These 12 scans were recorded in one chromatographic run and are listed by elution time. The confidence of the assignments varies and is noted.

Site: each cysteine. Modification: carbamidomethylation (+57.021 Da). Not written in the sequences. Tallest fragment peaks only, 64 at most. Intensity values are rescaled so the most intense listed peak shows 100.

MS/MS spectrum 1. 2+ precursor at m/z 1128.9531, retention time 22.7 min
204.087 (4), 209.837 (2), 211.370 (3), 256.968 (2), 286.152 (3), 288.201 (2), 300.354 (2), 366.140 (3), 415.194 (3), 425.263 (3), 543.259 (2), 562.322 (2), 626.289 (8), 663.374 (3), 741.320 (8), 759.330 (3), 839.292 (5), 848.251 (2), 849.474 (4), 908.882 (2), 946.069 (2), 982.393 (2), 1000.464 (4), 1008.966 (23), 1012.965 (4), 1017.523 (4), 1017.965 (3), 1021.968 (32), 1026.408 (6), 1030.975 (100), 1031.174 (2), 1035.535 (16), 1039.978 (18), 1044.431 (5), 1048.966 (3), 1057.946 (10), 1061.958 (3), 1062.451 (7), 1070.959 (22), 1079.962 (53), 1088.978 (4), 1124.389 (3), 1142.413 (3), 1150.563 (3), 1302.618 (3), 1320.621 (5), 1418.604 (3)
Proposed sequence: REEQT(+79.97)DTS(+79.97)DGESVTHHIR (fair); else REEQT(+79.97)DT(+79.97)SDGESVTHHIR (speculative)
Protein match: Guanine nucleotide-binding protein-like 1 (GNL1, P36915)
Fragment matches (top candidate): b2+ at 286.152; y2+ at 288.201; b3+ at 415.194; y3+ at 425.263; b4+ at 543.259; y4+ at 562.322; b5-H3PO4+ at 626.289; y5+ at 663.374; b6-H3PO4+ at 741.320; b6+ at 839.292; y7+ at 849.474; y9-H2O+ at 1017.523; y9+ at 1035.535; precursor-H3PO4++ at 1079.962; b9-H3PO4+ at 1124.389; y10+ at 1150.563; y12-H3PO4+ at 1320.621; y12+ at 1418.604

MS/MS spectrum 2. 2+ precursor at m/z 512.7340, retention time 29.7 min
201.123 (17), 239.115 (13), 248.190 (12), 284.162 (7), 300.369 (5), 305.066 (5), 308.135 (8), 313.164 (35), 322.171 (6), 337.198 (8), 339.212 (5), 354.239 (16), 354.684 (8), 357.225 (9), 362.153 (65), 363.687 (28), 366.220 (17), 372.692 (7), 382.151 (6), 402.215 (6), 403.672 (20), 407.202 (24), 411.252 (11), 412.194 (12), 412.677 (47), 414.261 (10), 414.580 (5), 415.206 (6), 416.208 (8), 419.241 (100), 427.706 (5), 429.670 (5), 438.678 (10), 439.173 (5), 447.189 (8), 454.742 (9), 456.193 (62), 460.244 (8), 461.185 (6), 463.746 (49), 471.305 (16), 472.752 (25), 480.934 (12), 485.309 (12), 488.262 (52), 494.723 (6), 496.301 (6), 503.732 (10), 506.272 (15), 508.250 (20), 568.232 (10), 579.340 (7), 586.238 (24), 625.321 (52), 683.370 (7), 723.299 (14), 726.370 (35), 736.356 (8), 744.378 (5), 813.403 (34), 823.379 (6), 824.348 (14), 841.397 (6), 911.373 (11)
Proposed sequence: LSTHS(+79.97)PFR (firm)
Monoisotopic mass: 1023.4539 Da
Matched intensity: 69%
Protein match: Protein 4.1 (EPB41, P11171)
Fragment matches: b2+ at 201.123; TH internal at 239.115; b3-H2O+ at 284.162; HS(+79.97) internal at 305.066; y5-H3PO4++ at 313.164; y5++ at 362.153; y6-H3PO4++ at 363.687; y3-NH3+ at 402.215; y6-H2O++ at 403.672; y7-H3PO4++ at 407.202; y6++ at 412.677; y3+ at 419.241; y7-H2O++ at 447.189; y7++ at 456.193; precursor-H3PO4++ at 463.746; y4-H3PO4+ at 488.262; precursor-H2O++ at 503.732; b5-H3PO4+ at 508.250; y4-H2O+ at 568.232; y4+ at 586.238; y5-H3PO4+ at 625.321; y5+ at 723.299; y6-H3PO4+ at 726.370; y7-H3PO4+ at 813.403; y6+ at 824.348; y7+ at 911.373

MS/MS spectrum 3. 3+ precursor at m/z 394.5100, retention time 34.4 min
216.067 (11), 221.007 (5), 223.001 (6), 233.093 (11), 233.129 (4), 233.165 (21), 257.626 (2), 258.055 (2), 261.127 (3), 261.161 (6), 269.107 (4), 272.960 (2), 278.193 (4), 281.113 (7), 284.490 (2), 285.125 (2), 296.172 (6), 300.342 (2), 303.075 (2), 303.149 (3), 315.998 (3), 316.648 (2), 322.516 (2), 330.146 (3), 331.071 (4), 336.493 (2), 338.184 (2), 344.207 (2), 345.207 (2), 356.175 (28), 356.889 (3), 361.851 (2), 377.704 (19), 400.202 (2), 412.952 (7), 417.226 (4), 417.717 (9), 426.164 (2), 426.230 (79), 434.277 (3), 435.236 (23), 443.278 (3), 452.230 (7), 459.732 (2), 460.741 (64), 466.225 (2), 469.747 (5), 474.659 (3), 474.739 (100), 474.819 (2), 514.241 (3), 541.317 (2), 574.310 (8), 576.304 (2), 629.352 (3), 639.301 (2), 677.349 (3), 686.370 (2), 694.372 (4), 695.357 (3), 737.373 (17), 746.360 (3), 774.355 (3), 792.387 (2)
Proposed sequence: YS(+79.97)PYRPYR (firm)
Monoisotopic mass: 1180.5067 Da
Matched intensity: 47%
Protein match: Zinc finger protein 292 (ZNF292, O60281)
Fragment matches: b2-H3PO4+ at 233.093; y6+++ at 284.490; y4++ at 296.172; a2+ at 303.075; b3-H3PO4+ at 330.146; b2+ at 331.071; y2+ at 338.184; precursor-H3PO4+++ at 361.851; y5++ at 377.704; y3-H2O+ at 417.226; y6-NH3++ at 417.717; y6++ at 426.230; y3+ at 435.236; y7-H3PO4++ at 460.741; y4-NH3+ at 574.310; y5-NH3+ at 737.373; b6-H3PO4+ at 746.360

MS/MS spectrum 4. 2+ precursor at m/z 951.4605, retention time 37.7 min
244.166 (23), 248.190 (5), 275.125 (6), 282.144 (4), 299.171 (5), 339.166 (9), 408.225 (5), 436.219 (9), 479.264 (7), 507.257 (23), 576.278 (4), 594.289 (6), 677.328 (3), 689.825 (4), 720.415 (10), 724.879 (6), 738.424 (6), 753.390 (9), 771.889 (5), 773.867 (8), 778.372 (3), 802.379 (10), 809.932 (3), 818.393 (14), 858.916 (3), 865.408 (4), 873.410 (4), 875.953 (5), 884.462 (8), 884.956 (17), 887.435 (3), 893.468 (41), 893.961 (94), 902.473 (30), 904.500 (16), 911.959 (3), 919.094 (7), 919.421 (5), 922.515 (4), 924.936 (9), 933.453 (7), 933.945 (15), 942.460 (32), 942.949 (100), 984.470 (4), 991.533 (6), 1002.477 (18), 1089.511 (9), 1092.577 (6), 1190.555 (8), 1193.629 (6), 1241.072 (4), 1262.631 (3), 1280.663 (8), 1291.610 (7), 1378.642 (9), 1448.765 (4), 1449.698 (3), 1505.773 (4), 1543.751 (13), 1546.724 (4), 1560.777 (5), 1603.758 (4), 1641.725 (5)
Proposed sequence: QGLGPASTTSPSPGPRS(+79.97)PK (good); else QGLGPASTTSPS(+79.97)PGPRSPK (speculative)
Monoisotopic mass: 1900.9044 Da
Matched intensity: 60%
Protein match: Rho GTPase-activating protein 4 (ARHGAP4, P98171)
Fragment matches (top candidate): y2+ at 244.166; b3-NH3+ at 282.144; b3+ at 299.171; b4-NH3+ at 339.166; b5-NH3+ at 436.219; b6-NH3+ at 507.257; b7-NH3+ at 594.289; y13++ at 689.825; y7-H3PO4+ at 720.415; y15-H3PO4++ at 724.879; y16-H3PO4++ at 753.390; y15++ at 773.867; y16++ at 802.379; y17-H3PO4++ at 809.932; y7+ at 818.393; y17++ at 858.916; y18++ at 887.435; precursor-H3PO4++ at 902.473; y9-H3PO4+ at 904.500; precursor-H2O++ at 942.460; precursor-NH3++ at 942.949; y9-H2O+ at 984.470; y10-H3PO4+ at 991.533; y9+ at 1002.477; y10+ at 1089.511; y11-H3PO4+ at 1092.577; y11+ at 1190.555; y12-H3PO4+ at 1193.629; y13-H3PO4+ at 1280.663; y12+ at 1291.610; y13+ at 1378.642; y15-H3PO4+ at 1448.765; y14+ at 1449.698; y16-H3PO4+ at 1505.773; y15+ at 1546.724; b17-H3PO4+ at 1560.777; y16+ at 1603.758; b17-NH3+ at 1641.725

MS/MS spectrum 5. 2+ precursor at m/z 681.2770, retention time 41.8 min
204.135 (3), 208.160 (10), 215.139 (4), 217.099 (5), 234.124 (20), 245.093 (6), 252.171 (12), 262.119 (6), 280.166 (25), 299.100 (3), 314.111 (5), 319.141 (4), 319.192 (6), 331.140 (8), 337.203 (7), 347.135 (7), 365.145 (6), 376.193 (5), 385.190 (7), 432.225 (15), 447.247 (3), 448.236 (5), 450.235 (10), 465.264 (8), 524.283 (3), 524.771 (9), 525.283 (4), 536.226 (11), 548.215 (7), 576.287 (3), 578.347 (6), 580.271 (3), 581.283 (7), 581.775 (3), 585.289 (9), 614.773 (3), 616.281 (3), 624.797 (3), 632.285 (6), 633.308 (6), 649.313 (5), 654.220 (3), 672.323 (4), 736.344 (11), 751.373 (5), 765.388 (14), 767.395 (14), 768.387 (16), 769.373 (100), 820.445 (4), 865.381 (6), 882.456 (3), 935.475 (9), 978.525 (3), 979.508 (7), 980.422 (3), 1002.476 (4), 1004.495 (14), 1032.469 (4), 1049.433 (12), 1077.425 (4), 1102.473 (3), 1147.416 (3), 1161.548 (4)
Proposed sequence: TLS(+79.97)DESICSNR (good)
Monoisotopic mass: 1360.5330 Da
Matched intensity: 12%
Protein match: Signal-induced proliferation-associated 1-like protein 2 (SIPA1L2, Q9P2F8)
Fragment matches: b2+ at 215.139; y3+ at 376.193; y4+ at 536.226; precursor-H3PO4++ at 632.285; y5+ at 649.313; y6+ at 736.344; y7+ at 865.381; y8+ at 980.422; y9-H3PO4+ at 1049.433; y9+ at 1147.416

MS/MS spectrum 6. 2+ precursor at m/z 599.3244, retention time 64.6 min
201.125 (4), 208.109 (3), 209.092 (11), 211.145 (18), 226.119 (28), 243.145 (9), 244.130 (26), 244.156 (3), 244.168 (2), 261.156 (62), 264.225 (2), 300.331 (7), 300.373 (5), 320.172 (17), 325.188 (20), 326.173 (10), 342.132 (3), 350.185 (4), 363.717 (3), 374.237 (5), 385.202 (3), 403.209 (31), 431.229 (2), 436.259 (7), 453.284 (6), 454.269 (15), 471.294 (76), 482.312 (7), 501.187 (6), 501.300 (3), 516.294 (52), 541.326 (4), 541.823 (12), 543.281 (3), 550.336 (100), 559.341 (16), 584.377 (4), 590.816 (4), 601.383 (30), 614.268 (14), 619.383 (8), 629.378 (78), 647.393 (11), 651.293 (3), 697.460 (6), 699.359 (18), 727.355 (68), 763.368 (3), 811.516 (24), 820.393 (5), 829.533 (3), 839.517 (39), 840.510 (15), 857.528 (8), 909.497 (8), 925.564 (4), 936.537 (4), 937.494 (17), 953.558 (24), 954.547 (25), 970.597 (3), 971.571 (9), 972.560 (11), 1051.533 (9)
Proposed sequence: RYT(+79.97)IIPLNK (firm)
Monoisotopic mass: 1196.6319 Da
Matched intensity: 71%
Protein match: Structural maintenance of chromosomes protein 2 (SMC2, O95347)
Fragment matches: IP internal at 211.145; y2-H2O+ at 243.145; y2-NH3+ at 244.130; y2+ at 261.156; b2+ at 320.172; PLN internal at 325.188; b6-H3PO4++ at 363.717; y3+ at 374.237; b3-H3PO4+ at 403.209; y7-NH3++ at 431.229; y4-H2O+ at 453.284; y4-NH3+ at 454.269; y4+ at 471.294; b3+ at 501.187; b4-H3PO4+ at 516.294; precursor-H3PO4++ at 550.336; y5+ at 584.377; precursor-NH3++ at 590.816; b4+ at 614.268; b5-H3PO4+ at 629.378; y6+ at 697.460; a5+ at 699.359; b5+ at 727.355; b7-H3PO4+ at 839.517; a7+ at 909.497; b7+ at 937.494; b8-H3PO4+ at 953.558; b8+ at 1051.533

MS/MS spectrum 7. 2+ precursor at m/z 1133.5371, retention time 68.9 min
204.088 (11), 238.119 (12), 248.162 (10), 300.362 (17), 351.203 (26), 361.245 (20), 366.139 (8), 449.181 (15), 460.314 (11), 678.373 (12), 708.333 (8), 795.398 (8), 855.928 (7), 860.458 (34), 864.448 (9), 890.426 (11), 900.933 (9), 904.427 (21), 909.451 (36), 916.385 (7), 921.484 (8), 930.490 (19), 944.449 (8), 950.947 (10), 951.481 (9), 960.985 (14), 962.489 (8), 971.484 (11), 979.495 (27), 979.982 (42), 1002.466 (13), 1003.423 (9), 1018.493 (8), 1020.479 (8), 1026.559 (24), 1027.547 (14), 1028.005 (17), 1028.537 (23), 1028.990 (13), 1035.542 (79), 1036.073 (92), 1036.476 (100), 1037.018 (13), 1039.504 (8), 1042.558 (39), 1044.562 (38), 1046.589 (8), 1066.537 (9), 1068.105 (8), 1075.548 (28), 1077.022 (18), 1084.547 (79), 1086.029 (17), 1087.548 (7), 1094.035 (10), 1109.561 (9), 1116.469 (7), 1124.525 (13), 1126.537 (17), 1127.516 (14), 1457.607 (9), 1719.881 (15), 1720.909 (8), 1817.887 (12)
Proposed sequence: IPGT(+79.97)PGAGGRLS(+79.97)PENNQVLTK (good)
Monoisotopic mass: 2265.0556 Da
Matched intensity: 32%
Protein match: Transcription initiation factor TFIID subunit 12 (TAF12, Q16514)
Fragment matches: y2+ at 248.162; b4-H3PO4+ at 351.203; y3+ at 361.245; b4+ at 449.181; y4+ at 460.314; y17-H3PO4++ at 860.458; y17-NH3++ at 900.933; b18-H3PO4++ at 904.427; y17++ at 909.451; b10+ at 944.449; b19-H3PO4++ at 960.985; y20-H3PO4++ at 1028.005; b11-H2O+ at 1039.504; y9+ at 1042.558; precursor-H3PO4++ at 1084.547; precursor-H2O++ at 1124.525; b12-H3PO4+ at 1126.537; y17+ at 1817.887

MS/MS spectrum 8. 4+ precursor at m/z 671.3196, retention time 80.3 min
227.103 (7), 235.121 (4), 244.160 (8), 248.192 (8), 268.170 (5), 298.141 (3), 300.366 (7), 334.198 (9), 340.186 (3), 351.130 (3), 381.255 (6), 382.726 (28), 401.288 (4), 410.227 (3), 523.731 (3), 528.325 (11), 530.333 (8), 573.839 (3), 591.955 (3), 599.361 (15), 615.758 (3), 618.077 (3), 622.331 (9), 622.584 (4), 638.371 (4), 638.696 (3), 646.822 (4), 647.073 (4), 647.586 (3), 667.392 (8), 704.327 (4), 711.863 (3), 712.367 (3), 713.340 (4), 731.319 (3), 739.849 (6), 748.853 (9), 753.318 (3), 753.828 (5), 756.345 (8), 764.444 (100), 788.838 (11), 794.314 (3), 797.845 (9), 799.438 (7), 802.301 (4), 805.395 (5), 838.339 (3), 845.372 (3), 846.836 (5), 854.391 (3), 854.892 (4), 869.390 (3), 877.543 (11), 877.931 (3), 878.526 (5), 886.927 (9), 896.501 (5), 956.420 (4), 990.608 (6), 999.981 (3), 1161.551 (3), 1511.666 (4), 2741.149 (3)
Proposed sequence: APSRKDSLESDS(+79.97)S(+79.97)TAIIPHELIR (speculative); else APSRKDSLESDSS(+79.97)T(+79.97)AIIPHELIR (speculative); else APSRKDSLESDS(+79.97)ST(+79.97)AIIPHELIR (speculative); else APS(+79.97)RKDS(+79.97)LESDSSTAIIPHELIR (speculative)
Fragment matches (top candidate): PH internal at 235.121; y5++ at 334.198; y6++ at 382.726; y3+ at 401.288; y4+ at 530.333; precursor-H3PO4++++ at 646.822; precursor-H3PO4++++ isotope at 647.073; y5+ at 667.392; y12-H2O++ at 739.849; y12++ at 748.853; y6+ at 764.444; b15-H3PO4++ at 797.845; b14-H2O++ at 802.301; b15++ at 846.836; b16-H3PO4++ at 854.391; b16-H3PO4++ isotope at 854.892; y8+ at 990.608

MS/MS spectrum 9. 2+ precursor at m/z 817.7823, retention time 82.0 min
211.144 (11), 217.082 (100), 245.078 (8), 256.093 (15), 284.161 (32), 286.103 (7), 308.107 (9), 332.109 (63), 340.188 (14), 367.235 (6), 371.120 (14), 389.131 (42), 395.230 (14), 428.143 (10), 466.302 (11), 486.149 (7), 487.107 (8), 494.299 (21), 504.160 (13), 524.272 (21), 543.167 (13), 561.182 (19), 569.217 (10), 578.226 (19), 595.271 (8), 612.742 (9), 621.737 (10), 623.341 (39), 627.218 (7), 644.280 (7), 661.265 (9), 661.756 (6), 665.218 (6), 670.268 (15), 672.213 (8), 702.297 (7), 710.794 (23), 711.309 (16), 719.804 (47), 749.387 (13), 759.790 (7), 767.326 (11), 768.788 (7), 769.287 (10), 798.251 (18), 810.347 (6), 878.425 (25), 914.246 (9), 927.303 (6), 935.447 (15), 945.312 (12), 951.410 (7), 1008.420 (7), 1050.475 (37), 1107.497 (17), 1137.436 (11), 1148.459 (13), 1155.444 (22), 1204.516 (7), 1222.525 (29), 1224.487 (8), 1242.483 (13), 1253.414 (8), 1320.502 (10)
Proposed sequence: VPSPLEGS(+79.97)EGDGDT(+79.97)D (firm)
Monoisotopic mass: 1633.5434 Da
Matched intensity: 58%
Protein match: Pseudouridylate synthase 1 homolog (PUS1, Q9Y606)
Fragment matches: PL internal at 211.144; y2-H3PO4+ at 217.082; b3+ at 284.161; y3-H3PO4+ at 332.109; PLE internal at 340.188; y4-H3PO4+ at 389.131; PSPL internal at 395.230; a5+ at 466.302; y4+ at 487.107; b5+ at 494.299; y5-H3PO4+ at 504.160; PSPLE internal at 524.272; y6-H3PO4+ at 561.182; b6+ at 623.341; b8-H3PO4+ at 749.387; precursor-H3PO4++ at 768.788; precursor-H3PO4++ isotope at 769.287; b9-H3PO4+ at 878.425; y9-H3PO4+ at 914.246; b10-H3PO4+ at 935.447; b11-H3PO4+ at 1050.475; b12-H3PO4+ at 1107.497; b11+ at 1148.459; b13-H3PO4+ at 1222.525; y12-H3PO4+ at 1253.414; b13+ at 1320.502

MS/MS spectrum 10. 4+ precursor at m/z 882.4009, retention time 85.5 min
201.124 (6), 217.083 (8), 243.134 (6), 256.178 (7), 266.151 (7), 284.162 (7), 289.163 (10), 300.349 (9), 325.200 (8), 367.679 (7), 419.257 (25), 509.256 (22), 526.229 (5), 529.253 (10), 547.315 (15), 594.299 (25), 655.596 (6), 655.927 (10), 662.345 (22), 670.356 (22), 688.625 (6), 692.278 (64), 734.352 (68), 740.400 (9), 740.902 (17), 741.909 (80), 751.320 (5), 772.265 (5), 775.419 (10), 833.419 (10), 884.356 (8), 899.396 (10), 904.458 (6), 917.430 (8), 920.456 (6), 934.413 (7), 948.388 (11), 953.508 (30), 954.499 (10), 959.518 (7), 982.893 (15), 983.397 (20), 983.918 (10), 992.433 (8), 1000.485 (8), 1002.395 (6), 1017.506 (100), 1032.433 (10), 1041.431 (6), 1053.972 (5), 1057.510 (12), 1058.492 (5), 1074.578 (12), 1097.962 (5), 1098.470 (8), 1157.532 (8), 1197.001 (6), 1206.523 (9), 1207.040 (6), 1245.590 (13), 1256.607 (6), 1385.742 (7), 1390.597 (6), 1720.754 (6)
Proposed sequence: RVS(+79.97)GPDPKPGSNCS(+79.97)PAQSVLSEVPSVPTNGM(+15.99)AK (fair); else RVS(+79.97)GPDPKPGS(+79.97)NCSPAQSVLSEVPSVPTNGM(+15.99)AK (speculative)
Protein match: Ubiquitin-like modifier-activating enzyme 1 (UBA1, P22314)
Fragment matches (top candidate): y2-NH3+ at 201.124; SE internal at 217.083; b2+ at 256.178; VPS-H2O internal at 266.151; VPS internal at 284.162; b3-H3PO4+ at 325.200; y7++ at 367.679; y10++ at 509.256; b6-H3PO4+ at 594.299; y7-CH4SO+ at 670.356; b6+ at 692.278; y7+ at 734.352; b14-H3PO4++ at 751.320; y8+ at 833.419; b16++ at 884.356; b8+ at 917.430; y9+ at 920.456; b17++ at 948.388; y10-CH4SO+ at 953.508; b18-H2O++ at 982.893; b18-NH3++ at 983.397; b19-H3PO4++ at 992.433; y10-NH3+ at 1000.485; y10+ at 1017.506; b19-H2O++ at 1032.433; b19++ at 1041.431; b20++ at 1097.962; b20++ isotope at 1098.470; b22-H2O++ at 1197.001; y25-H3PO4++ at 1256.607

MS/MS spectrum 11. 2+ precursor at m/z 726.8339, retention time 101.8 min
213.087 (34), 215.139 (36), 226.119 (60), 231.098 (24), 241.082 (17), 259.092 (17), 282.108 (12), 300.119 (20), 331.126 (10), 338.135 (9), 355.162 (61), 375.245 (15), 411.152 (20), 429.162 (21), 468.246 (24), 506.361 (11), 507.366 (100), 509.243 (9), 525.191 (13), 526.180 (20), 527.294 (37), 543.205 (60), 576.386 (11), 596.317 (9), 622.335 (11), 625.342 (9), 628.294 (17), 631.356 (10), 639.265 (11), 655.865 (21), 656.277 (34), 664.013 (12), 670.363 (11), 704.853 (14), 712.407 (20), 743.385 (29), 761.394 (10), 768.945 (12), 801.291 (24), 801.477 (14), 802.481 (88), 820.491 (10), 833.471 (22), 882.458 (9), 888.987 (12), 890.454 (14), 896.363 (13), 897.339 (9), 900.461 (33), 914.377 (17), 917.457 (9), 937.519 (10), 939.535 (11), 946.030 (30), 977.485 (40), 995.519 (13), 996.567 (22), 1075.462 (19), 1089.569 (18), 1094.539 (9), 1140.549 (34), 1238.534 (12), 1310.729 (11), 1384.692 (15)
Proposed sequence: TLYSFFS(+79.97)PSPAR (firm)
Monoisotopic mass: 1451.6486 Da
Matched intensity: 17%
Protein match: Uracil-DNA glycosylase (UNG, P13051)
Fragment matches: b2+ at 215.139; y5+ at 527.294; y6-H3PO4+ at 596.317; y7-H3PO4+ at 743.385; y8-H3PO4+ at 890.454; y9-H3PO4+ at 977.485; y9+ at 1075.462; y10-H3PO4+ at 1140.549; y10+ at 1238.534

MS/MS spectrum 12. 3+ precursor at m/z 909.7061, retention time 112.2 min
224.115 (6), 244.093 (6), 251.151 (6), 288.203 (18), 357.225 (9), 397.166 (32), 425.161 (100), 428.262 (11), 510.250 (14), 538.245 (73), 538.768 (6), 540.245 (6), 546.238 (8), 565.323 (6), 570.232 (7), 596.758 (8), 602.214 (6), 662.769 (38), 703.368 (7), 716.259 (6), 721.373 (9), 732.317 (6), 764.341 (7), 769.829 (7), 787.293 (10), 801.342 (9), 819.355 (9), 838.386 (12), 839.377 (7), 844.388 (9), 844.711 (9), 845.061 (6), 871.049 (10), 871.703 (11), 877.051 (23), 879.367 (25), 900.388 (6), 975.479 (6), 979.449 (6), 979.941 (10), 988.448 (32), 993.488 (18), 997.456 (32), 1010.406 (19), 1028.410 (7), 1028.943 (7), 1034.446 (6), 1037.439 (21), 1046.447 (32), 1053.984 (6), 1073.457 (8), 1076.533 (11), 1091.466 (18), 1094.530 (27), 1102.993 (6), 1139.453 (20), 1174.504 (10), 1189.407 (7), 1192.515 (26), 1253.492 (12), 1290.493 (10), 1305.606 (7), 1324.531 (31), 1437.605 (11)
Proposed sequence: (+42.01)-MNHLPEDMENALTGSQSS(+79.97)HAS(+79.97)LR (good); else (+42.01)-MNHLPEDMENALTGSQS(+79.97)SHAS(+79.97)LR (speculative)
Monoisotopic mass: 2726.0867 Da
Matched intensity: 65%
Protein match: STARD3 N-terminal-like protein (STARD3NL, O95772)
Fragment matches (top candidate): EN internal at 244.093; HL internal at 251.151; y2+ at 288.203; y3-H3PO4+ at 357.225; a3+ at 397.166; b3+ at 425.161; y4-H3PO4+ at 428.262; a4+ at 510.250; b4+ at 538.245; y10-H3PO4++ at 546.238; y5-H3PO4+ at 565.323; b9++ at 570.232; y11-H3PO4++ at 596.758; PEDME internal at 602.214; b11++ at 662.769; PEDMEN internal at 716.259; y6-H3PO4+ at 732.317; b6+ at 764.341; b13++ at 769.829; y7-H3PO4+ at 819.355; precursor-H3PO4+++ at 877.051; b7+ at 879.367; b8+ at 1010.406; y9-H3PO4+ at 1034.446; y19-H3PO4++ at 1046.447; y10-H3PO4+ at 1091.466; y20-H3PO4++ at 1102.993; b9+ at 1139.453; y11-H3PO4+ at 1192.515; b10+ at 1253.492; y11+ at 1290.493; y12-H3PO4+ at 1305.606; b11+ at 1324.531; b12+ at 1437.605

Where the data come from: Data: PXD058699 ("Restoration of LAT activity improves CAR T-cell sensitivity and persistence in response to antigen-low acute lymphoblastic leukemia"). The biological source of the sample is Homo sapiens. Sample conditions: strain: Jurkat (CD22BBz CAR clone) co-incubated with NALM6; material: cells; time: 15 min co-incubation; extract: phosphopeptides (TiO2 and Fe-NTA enrichment); fraction: high pH fraction 6. Digestion of the proteins employed trypsin. MS instrument: Q Exactive HF-X | fragmentation: HCD.